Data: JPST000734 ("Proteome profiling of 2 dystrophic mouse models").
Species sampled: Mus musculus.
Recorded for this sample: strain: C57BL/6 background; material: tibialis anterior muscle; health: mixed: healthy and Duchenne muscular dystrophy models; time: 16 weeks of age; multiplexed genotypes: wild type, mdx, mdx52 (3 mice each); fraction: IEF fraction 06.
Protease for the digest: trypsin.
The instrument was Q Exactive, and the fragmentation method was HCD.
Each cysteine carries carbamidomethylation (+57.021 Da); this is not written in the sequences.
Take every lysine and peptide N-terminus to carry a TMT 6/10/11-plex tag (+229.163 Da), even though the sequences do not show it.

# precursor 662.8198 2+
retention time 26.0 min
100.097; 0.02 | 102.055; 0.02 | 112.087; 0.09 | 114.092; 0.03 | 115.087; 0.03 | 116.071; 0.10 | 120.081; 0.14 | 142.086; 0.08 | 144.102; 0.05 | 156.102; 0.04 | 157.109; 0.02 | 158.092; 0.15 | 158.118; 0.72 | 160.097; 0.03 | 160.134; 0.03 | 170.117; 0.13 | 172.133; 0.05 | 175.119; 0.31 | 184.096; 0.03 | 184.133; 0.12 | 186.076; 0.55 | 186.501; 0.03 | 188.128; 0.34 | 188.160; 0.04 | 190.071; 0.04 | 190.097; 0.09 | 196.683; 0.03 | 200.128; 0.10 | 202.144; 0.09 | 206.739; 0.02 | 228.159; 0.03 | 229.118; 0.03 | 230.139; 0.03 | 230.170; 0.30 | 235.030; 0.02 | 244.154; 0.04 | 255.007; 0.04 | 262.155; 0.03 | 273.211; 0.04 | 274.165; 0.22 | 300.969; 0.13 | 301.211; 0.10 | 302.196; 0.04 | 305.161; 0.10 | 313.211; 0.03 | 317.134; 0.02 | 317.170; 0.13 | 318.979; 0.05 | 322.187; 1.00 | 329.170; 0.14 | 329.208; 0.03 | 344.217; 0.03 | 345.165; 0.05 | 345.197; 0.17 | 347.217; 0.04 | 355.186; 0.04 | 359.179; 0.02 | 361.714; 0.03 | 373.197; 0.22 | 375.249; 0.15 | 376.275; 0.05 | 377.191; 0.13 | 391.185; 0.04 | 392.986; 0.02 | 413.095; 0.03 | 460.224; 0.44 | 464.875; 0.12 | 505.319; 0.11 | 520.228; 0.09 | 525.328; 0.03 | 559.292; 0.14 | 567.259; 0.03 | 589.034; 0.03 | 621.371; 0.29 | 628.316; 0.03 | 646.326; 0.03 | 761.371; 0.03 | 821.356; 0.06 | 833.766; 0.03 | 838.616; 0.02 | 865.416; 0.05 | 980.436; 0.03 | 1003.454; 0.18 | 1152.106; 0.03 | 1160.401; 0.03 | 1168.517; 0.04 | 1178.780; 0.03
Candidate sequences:
1. DDVSNQDFR, probability 99%
Precursor mass error: -0.6 ppm
Backbone bonds with an ion: 6 of 8
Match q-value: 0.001
Protein: Cytosolic phospholipase A2 epsilon (Pla2g4e, Q50L42)
Organism: Mus musculus
Identified fragments:
ion	m/z
imm(R-NH3)	112.087
imm(F)	120.081
y1-H2O	157.109
y1-NH3	158.092
y1	175.119
intact tag	230.170
y2-NH3	305.161
y2	322.187
b1	345.197
b2	460.224
b3	559.292
b4-H2O	628.316
b4	646.326
y7	865.416
y8	980.436
b7	1003.454